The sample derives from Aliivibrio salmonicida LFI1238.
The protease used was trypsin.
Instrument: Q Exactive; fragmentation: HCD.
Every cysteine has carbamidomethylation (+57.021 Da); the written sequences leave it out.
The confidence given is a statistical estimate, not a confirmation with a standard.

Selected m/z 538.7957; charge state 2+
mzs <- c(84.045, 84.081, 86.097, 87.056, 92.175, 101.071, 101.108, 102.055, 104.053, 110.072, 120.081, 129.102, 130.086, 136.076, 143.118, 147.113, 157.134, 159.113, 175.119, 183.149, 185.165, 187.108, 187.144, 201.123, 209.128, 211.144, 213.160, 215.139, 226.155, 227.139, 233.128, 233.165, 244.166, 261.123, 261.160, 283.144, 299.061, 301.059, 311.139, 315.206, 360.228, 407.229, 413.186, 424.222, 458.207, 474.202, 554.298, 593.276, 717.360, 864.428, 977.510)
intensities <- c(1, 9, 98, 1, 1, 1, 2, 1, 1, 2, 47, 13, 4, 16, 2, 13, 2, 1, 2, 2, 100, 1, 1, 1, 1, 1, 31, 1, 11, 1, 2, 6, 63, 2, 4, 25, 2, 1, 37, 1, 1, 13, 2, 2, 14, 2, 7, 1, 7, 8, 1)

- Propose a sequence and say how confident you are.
  VLFYFYPK - 0.99

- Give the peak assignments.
  84.081 is imm(K-NH3) | 86.097 is imm(L/I) | 101.108 is imm(K) | 120.081 is imm(F) | 129.102 is y1-H2O | 130.086 is y1-NH3 | 136.076 is imm(Y) | 147.113 is y1 | 185.165 is a2 | 213.160 is b2 | 226.155 is y2-H2O | 227.139 is y2-NH3 | 233.128 is YP-CO internal | 233.165 is LF-CO internal | 244.166 is y2 | 261.123 is YP internal | 261.160 is LF internal | 283.144 is FY-CO internal | 311.139 is FY internal | 360.228 is b3 | 407.229 is y3 | 424.222 is LFY internal | 458.207 is FYF internal | 474.202 is YFY internal | 554.298 is y4 | 717.360 is y5 | 864.428 is y6 | 977.510 is y7

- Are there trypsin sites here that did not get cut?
  It has none.

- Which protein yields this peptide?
  thioredoxin-dependent peroxiredoxin (bcp, B6EJT4), residues 34 to 41.